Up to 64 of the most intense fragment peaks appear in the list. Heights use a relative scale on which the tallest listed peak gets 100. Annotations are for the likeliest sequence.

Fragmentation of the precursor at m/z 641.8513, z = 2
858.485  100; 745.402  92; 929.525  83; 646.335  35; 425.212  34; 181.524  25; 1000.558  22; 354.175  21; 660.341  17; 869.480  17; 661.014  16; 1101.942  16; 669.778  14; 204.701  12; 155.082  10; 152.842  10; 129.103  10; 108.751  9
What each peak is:
* 646.335 = y5
* 745.402 = y6 +V
* 858.485 = y7 +I
* 929.525 = y8 +A
* 1000.558 = y9 +A
* 354.175 = b5
* 425.212 = b6 +A
* 155.082 = int. GP
Likeliest peptide: AGGPAAIVLC(+57.02)PTR 0.90
Modifications: carbamidomethylation on C10
Precursor mass error: +1.3 ppm
Matched intensity: 73%
Bond coverage: 5 of 12
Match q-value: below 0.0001
Source protein: DEAD/DEAH box helicase domain-containing protein (TGME49_203220, S8F605)
Residues: 295-307
Taxon: Toxoplasma gondii

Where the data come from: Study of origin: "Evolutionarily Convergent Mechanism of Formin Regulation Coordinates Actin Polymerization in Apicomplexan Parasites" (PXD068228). The sample comes from Toxoplasma gondii ME49. Experimental condition: strain: ME49; extract: in-gel tryptic digest. Enzyme used for proteolysis: trypsin. Instrument: Orbitrap Eclipse.